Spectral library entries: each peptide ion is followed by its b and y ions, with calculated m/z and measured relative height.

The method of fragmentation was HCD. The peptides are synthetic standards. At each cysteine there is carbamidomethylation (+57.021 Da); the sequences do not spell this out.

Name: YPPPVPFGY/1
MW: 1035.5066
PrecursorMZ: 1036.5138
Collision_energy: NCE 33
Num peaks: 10
182.081 9 y1
261.123 30 b2
358.176 11 b3
386.171 7 y3
483.224 42 y4
554.297 24 b5
679.345 8 y6
776.398 100 y7
798.419 3 b7
873.451 35 y8

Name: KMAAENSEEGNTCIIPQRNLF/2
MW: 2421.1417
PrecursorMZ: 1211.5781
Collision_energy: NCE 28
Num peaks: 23
331.180 3 b3
402.217 3 b4
531.260 5 b5
549.314 3 y4
645.302 3 b6
677.373 2 y5
732.334 3 b7
774.426 100 y6
861.377 4 b8
887.510 17 y7
990.420 13 b9
1000.594 3 y8
1015.475 1 b18(2+)
1047.441 2 b10
1072.497 6 b19(2+)
1129.039 17 b20(2+)
1147.531 2 y20(2+)
1160.625 5 y9
1261.672 3 y10
1375.715 3 y11
1432.737 6 y12
1535.646 2 b14
1648.731 3 b15

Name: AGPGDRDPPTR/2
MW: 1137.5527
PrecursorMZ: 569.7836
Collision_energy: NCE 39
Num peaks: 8
175.119 12 y1
276.167 1 y2
371.204 4 y6(2+)
373.219 2 y3
470.272 100 y4
554.268 6 b6
669.295 66 b7
964.448 1 b10

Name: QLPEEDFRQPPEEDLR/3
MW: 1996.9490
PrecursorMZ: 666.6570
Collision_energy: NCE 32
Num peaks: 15
175.119 6 y1
242.150 9 b2
288.203 54 y2
403.230 2 y3
428.214 4 y7(2+)
532.273 4 y4
643.828 33 y10(2+)
661.315 3 y5
701.341 5 y11(2+)
758.368 6 y6
765.863 14 y12(2+)
830.384 16 y13(2+)
855.421 8 y7
878.910 100 y14(2+)
935.453 2 y15(2+)